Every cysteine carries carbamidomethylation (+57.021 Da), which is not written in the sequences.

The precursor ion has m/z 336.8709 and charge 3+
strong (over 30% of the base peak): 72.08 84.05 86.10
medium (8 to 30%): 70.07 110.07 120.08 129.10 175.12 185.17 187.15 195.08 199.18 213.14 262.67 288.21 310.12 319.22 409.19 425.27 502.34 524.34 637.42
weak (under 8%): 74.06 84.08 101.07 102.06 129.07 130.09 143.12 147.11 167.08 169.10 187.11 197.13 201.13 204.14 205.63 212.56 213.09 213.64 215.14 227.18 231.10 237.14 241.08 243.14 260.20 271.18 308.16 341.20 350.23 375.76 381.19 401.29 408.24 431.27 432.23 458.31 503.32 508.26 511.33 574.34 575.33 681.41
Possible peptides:
1. EIELVIHR | 50%
2. EIELVHIR | 45%
Observed mass: 1007.591 Da
Assigned peaks for the leading candidate: {"imm V": 72.08, "imm E-H2O": 84.05, "imm L/I": 86.10, "a1": 102.06, "imm H": 110.07, "y1": 175.12, "y3²⁺": 213.14, "a2": 215.14, "b2": 243.14, "y4²⁺": 262.67, "y5²⁺": 319.22, "y3-NH3": 408.24, "y3": 425.27, "y7-H2O²⁺": 431.27, "y4": 524.34, "y5": 637.42}

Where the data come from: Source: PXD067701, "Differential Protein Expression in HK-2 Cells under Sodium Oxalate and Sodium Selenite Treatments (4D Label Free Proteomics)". Organism(s): Homo sapiens. Experimental condition: strain: HK-2; material: cells. Protease used: trypsin. Instrument: Q Exactive (fragmentation by HCD).